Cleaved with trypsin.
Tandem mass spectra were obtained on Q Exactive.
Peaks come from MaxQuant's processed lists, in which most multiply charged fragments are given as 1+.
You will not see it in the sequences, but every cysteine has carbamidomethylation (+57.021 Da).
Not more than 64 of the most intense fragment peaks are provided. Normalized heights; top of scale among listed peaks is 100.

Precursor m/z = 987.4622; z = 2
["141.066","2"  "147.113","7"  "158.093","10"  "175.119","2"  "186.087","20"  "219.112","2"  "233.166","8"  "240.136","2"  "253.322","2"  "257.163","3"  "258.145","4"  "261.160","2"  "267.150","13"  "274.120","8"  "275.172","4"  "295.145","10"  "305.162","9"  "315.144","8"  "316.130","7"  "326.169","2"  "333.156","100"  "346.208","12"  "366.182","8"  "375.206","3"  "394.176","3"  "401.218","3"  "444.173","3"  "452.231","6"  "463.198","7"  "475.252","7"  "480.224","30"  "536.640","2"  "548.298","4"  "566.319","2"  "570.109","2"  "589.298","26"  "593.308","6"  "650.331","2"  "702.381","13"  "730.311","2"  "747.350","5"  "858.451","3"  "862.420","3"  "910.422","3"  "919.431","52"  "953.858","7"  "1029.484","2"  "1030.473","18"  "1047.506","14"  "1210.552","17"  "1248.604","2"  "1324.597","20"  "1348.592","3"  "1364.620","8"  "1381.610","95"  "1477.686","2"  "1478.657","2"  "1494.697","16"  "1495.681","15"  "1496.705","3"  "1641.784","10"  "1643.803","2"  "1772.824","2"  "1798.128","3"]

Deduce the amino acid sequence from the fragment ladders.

Converting the precursor at m/z 987.4622 (2+) to neutral mass gives 1972.910 Da.

y-ion ladder, read starting at the C-terminus, from H2O plus a proton (19.018):
y1 147.113: +128.095 = K
y2 275.172: +128.059 = Q
y3 346.208: +71.036 = A
y4 475.252: +129.044 = E
y5 589.298: +114.046 = N
y6 702.381: +113.083 = L/I
y7 862.420: +160.039 = C(+57.02)
y8 919.431: +57.011 = G
y10 1210.552: +291.121 = maybe Q + Y; order not shown
y11 1324.597: +114.045 = N
y12 1381.610: +57.013 = G
y13 1494.697: +113.087 = L/I
y14 1641.784: +147.087 = F
Between the last y ion and the whole peptide (MH+): 332.13 = a gap, not read here

The b-ion series, read from the N-terminus, with a start of 1.007 (one proton):
b2 186.087: +185.080 = maybe A + N, or G + Q; order not shown
b3 333.156: +147.069 = F
b4 480.224: +147.068 = F
b5 593.308: +113.084 = L/I
b6 650.331: +57.023 = G

So far the sequence reads (185.080 Da)FFLGN(291.121 Da)GCLNEAQK, with masses in place of the unread parts. Mass does not tell L from I, so L stands for either.

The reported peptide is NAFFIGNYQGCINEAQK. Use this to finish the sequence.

185.080: NA, 185.080 by calculation
291.121: YQ, 291.122 by calculation
Peptide mass: 1972.910 Da (calculated).

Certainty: confident
Fragment matches:
147.113  y1
158.093  a2
186.087  b2
219.112  internal AF
233.166  internal FI-CO
257.163  y2-H2O
258.145  y2-NH3
261.160  internal FI
267.150  internal FF-CO
274.120  internal CI
275.172  y2
295.145  internal FF
305.162  a3
315.144  b3-H2O
316.130  b3-NH3
333.156  b3
346.208  y3
366.182  internal AFF
452.231  a4
463.198  b4-NH3
475.252  y4
480.224  b4
589.298  y5
593.308  b5
650.331  b6
702.381  y6
747.350  b7-NH3
862.420  y7
919.431  y8
1029.484  y9-H2O
1030.473  y9-NH3
1210.552  y10
1324.597  y11
1381.610  y12
1477.686  y13-NH3
1494.697  y13
1641.784  y14